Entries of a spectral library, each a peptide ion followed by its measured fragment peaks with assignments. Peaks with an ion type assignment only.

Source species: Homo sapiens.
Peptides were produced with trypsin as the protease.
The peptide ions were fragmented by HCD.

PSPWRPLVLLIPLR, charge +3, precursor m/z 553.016
112.087/107 [Imm-R-17]  157.097/760 [a2]  158.092/52 [y1-17]  159.092/108 [Imm-W]  175.120/663 [y1]  183.149/114 [int PL-28]  185.092/420 [b2]  211.144/199 [int PL]  284.140/113 [int PW]  368.230/340 [y3-17]
385.256/600 [y3]  440.241/171 [int PWR]  498.339/281 [y4]  536.382/41 [int PLVLL]  595.408/48 [y10(2+)]  611.427/330 [y5]  650.378/42 [int PWRPL]  688.450/115 [y11(2+)]  724.513/166 [y6]  736.978/999 [y12(2+)]
749.444/125 [int PWRPLV]  780.494/559 [y13(2+)]  933.535/47 [b8]  1033.714/507 [y9]
Certainty: firm

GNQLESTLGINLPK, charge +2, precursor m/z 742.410
101.072/622 [Imm-Q]  102.055/91 [Imm-E]  129.102/180 [y1-18]  130.086/55 [y1-17]  147.113/145 [y1]  155.045/91 [b2-17]  172.072/347 [b2]  197.129/112 [int TL-18]  200.139/52 [int IN-28]  214.155/96 [int QL-28]
215.140/58 [int TL]  225.123/81 [int LE-18]  226.155/187 [y2-18]  228.134/83 [int IN]  242.150/61 [int QL]  243.109/87 [int NQ]  243.135/72 [int LE]  244.166/999 [y2]  272.135/63 [a3]  282.120/74 [b3-18]
283.104/416 [b3-17]  285.156/241 [int GIN]  300.130/627 [b3]  357.250/165 [y3]  359.194/51 [int STLG]  396.189/103 [b4-17]  398.241/162 [int LGIN]  413.210/124 [b4]  454.268/99 [y4-17]  471.293/263 [y4]
525.234/53 [b5-17]  584.380/79 [y5]  641.399/359 [y6]  754.484/160 [y7]  855.532/113 [y8]  942.562/291 [y9]  1053.590/65 [y10-18]  1071.607/280 [y10]  1184.688/110 [y11]
Certainty: firm